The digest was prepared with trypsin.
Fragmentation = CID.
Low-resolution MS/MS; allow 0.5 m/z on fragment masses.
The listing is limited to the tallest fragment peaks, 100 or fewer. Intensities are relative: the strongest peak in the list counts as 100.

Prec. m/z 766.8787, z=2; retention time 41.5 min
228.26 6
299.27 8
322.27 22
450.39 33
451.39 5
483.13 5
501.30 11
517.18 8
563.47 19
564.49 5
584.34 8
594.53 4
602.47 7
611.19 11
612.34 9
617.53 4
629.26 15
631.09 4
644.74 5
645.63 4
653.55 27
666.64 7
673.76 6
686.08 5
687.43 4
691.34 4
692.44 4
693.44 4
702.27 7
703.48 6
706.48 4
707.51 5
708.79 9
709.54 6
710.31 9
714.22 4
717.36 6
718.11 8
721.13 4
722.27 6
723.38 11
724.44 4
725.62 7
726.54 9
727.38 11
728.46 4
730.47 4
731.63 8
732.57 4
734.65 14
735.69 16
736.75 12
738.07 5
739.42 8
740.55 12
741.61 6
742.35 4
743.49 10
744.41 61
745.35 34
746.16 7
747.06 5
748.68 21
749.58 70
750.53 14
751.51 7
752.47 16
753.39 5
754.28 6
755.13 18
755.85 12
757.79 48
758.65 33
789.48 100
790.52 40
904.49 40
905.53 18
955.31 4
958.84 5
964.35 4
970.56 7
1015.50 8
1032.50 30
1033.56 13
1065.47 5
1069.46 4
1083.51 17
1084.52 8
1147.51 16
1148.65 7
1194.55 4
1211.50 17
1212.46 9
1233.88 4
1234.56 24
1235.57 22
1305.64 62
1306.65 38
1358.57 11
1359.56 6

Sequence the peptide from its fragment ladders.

The 2+ precursor ion, m/z 766.8787, has neutral mass 1531.743 Da.

y series, C-terminal residue first, counted from water plus a proton (19.018):
y2 322.27: +303.25 = a gap that may be F + R, or M(+15.99) + R (this step gives no order)
y3 450.39: +128.12 = K/Q
y4 563.47: +113.08 = L/I
y5 692.44: +128.97 = E
y6 789.48: +97.04 = P
y7 904.49: +115.01 = D
y8 1032.50: +128.01 = K/Q
y9 1147.51: +115.01 = D
y10 1234.56: +87.05 = S
y11 1305.64: +71.08 = A
Whole peptide (MH+) minus the last y ion: 227.11 = a gap that may be A + R, or K/Q + V, or L/I + N (this step gives no order)

b series, read from the N-terminus, starting from a proton (1.007):
b2 228.26: +227.25 = a gap that may be A + R, or K/Q + V, or L/I + N (this step gives no order)
b3 299.27: +71.01 = A
b5 501.30: +202.03 = a gap that may be A + M, or C + V, or D + S, or T + T (this step gives no order)
b6 629.26: +127.96 = K/Q
b7 744.41: +115.15 = D
b9 970.56: +226.15 = a gap that may be E + P, or L/I + L/I (this step gives no order)
b10 1083.51: +112.95 = L/I
b11 1211.50: +127.99 = K/Q
b12 1358.57: +147.07 = F
Going from the last b ion to the whole peptide (MH+ minus water): 156.17 = R

Together the steps give <gap 227.25>ASD(K/Q)DPEL(K/Q)FR, with each open stretch written as its mass. Leu and Ile weigh the same, so both are written L.

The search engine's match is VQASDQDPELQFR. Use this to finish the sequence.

227.25 = VQ (calculated 227.127)
The peptide's calculated mass is 1531.727 Da.

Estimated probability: 90%
Ion assignments: 228.26 [b2] | 299.27 [b3] | 322.27 [y2] | 450.39 [y3] | 451.39 [y3 iso1] | 501.30 [b5] | 563.47 [y4] | 564.49 [y4 iso1] | 629.26 [b6] | 653.55 [y11^2] | 692.44 [y5] | 717.36 [y12^2] | 727.38 [b7-NH3] | 728.46 [b7-NH3 iso1] | 744.41 [b7] | 745.35 [b7 iso1] | 757.79 [parent-H2O^2] | 789.48 [y6] | 790.52 [y6 iso1] | 904.49 [y7] | 905.53 [y7 iso1] | 970.56 [b9] | 1015.50 [y8-NH3] | 1032.50 [y8] | 1033.56 [y8 iso1] | 1065.47 [b10-H2O] | 1083.51 [b10] | 1084.52 [b10 iso1] | 1147.51 [y9] | 1148.65 [y9 iso1] | 1194.55 [b11-NH3] | 1211.50 [b11] | 1212.46 [b11 iso1] | 1234.56 [y10] | 1235.57 [y10 iso1] | 1305.64 [y11] | 1306.65 [y11 iso1] | 1358.57 [b12] | 1359.56 [b12 iso1]